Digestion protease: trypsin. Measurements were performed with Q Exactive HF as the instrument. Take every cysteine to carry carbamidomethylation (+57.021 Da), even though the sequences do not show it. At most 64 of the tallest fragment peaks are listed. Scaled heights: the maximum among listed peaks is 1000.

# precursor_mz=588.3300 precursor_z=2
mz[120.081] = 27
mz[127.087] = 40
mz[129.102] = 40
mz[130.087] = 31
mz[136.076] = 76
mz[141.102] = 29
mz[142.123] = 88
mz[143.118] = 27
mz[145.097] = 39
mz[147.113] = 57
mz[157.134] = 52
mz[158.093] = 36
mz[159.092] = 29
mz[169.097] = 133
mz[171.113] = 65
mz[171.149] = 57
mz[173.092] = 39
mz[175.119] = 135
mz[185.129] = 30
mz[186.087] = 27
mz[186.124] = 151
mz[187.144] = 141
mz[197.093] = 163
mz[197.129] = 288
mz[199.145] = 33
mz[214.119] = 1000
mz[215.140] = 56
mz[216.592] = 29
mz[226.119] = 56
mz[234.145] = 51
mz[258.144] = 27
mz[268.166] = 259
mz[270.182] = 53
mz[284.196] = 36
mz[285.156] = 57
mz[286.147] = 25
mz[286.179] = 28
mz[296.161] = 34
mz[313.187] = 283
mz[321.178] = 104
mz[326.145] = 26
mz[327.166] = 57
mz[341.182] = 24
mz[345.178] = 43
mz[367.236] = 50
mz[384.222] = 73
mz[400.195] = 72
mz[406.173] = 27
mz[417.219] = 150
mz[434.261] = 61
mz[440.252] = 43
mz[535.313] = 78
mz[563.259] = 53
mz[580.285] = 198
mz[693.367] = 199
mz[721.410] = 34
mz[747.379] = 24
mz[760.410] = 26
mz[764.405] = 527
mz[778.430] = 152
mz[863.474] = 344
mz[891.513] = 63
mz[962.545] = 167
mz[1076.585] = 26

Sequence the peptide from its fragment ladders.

Taking the precursor at m/z 588.3300 with its charge of 2+, we get a neutral mass of 1174.645 Da.

From the C-terminus, the y series, with water plus one proton (19.018) as its origin:
y1 175.119: +156.101 = R
y? 417.219: +242.100 = possibly N + Q
y? 580.285: +163.066 = Y
y? 693.367: +113.082 = L/I
y? 764.405: +71.038 = A
y? 863.474: +99.069 = V
y? 962.545: +99.071 = V
y? 1076.585: +114.040 = N
Intact peptide (MH+) less the final y ion: 99.07 = V

The b ions, taken from the N-terminus, build up from a proton (1.007):
b2 214.119: +213.112 = possibly G + R, or N + V
b3 313.187: +99.068 = V

What the steps support is VNVVALY<gap 242.100>R; they leave the rest open. I and L are not distinguished.

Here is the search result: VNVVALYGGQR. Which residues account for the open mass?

242.100 Da is GGQ, whose residues add up to 242.102.
Calculated mass 1174.646 Da; observed 1174.645 Da.

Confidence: 0.99
Labelled peaks: 175.119 [y1], 417.219 [y4], 580.285 [y5], 693.367 [y6], 764.405 [y7], 863.474 [y8], 962.545 [y9], 1076.585 [y10], 214.119 [b2], 313.187 [b3], 158.093 [y1-NH3], 400.195 [y4-NH3], 563.259 [y5-NH3], 747.379 [y7-NH3], 197.093 [b2-NH3], 296.161 [b3-NH3], 186.124 [a2], 143.118 [VA-CO internal], 157.134 [AL-CO internal], 171.113 [VA internal], 171.149 [VV-CO internal], 185.129 [AL internal], 186.087 [GQ internal], 199.145 [VV internal], 270.182 [VVA internal], 284.196 [VAL internal], 384.222 [NVVA internal], 406.173 [YGGQ internal], 136.076 [immonium Y]
Probably mixed in: ITALGSVTISSK, 2+, precursor 588.85. Ions: 147.113 [y1], 215.140 [b2], 234.145 [y2], 321.178 [y3], 434.261 [y4], 721.410 [y7], 778.430 [y8], 891.513 [y9]